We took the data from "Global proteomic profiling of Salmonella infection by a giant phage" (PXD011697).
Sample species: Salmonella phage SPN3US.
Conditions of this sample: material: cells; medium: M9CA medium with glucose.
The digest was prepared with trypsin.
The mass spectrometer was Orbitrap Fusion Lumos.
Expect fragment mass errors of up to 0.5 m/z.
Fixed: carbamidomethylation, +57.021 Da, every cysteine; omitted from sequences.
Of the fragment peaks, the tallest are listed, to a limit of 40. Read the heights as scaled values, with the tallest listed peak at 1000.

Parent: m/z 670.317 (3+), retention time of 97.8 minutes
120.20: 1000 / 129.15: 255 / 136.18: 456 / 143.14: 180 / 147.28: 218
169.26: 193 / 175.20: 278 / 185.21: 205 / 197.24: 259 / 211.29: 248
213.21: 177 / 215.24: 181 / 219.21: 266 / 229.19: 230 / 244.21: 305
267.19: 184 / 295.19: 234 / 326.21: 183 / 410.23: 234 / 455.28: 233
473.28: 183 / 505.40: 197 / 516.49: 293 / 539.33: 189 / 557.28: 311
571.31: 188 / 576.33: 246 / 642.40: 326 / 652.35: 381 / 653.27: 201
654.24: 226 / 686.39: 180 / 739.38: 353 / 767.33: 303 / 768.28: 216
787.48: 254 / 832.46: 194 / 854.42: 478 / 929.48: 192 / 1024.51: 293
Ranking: {"M(+15.99)YVDEIFAGLDYANFPK": "80%", "MYVDEIFSGLDYANFPK": "20%"}
Another sequence also explains some of the peaks.
Fragment matches for the first candidate: 120.20: immonium F, 854.42: y7, 136.18: immonium Y, 739.38: y6, 244.21: y2, 767.33: b6, 1024.51: y9, 129.15: y1-H2O, 576.33: y5, 410.23: b3, 654.24: b5, 505.40: y4, 539.33: y10-H2O^2+